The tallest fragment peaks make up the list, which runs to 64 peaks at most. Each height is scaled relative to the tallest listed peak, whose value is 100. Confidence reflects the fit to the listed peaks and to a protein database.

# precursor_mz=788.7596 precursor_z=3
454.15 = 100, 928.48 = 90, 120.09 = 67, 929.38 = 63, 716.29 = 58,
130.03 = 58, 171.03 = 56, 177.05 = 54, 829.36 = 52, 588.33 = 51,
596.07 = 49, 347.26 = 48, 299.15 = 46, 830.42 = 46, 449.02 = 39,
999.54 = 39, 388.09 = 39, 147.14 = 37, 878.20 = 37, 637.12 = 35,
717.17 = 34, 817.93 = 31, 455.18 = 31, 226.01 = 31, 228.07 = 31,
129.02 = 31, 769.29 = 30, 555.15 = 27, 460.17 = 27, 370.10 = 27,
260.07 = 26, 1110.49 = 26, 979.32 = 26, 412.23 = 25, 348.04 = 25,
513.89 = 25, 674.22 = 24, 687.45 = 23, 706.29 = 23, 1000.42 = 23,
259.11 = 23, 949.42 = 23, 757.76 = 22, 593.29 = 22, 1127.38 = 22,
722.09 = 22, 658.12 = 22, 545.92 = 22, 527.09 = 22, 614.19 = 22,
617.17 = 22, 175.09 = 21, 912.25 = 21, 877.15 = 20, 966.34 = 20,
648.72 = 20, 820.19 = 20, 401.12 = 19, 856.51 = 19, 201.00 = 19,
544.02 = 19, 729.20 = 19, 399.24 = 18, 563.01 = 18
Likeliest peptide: GFQGEMDLFLVQAVLQQLSLK
Reliability: 0.99
Elemental formula: C108H174N26O31S
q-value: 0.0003
Protein match: Golgi to ER traffic protein 4 homolog (CG9853, Q9VN19)
Protein positions: 190-210
Species: Drosophila melanogaster
Neutral mass: 2363.257 Da
Stretches of unproven order: G1-L8, F9-L10, V11-Q12
Matched peaks: 147.14 -> y1; 260.07 -> y2; 347.26 -> y3; 460.17 -> y4; 588.33 -> y5; 716.29 -> y6; 829.36 -> y7; 928.48 -> y8; 999.54 -> y9; 614.19 -> y11^2; 878.20 -> b8; 129.02 -> y1-18; 674.22 -> b12-18^2; 177.05 -> a2; 120.09 -> imm F; 717.17 -> y6 M+1; 929.38 -> y8 M+1; 1000.42 -> y9 M+1

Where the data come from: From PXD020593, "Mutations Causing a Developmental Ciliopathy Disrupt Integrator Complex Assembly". The study covers Drosophila melanogaster and Homo sapiens. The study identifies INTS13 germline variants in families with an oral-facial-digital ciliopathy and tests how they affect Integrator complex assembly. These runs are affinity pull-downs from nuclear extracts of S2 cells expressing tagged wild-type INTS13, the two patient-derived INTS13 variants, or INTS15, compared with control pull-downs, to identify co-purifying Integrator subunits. The sample: strain: S2. Proteolysis: trypsin. Acquisition instrument: Orbitrap Fusion. Low-resolution MS/MS; allow 0.5 m/z on fragment masses.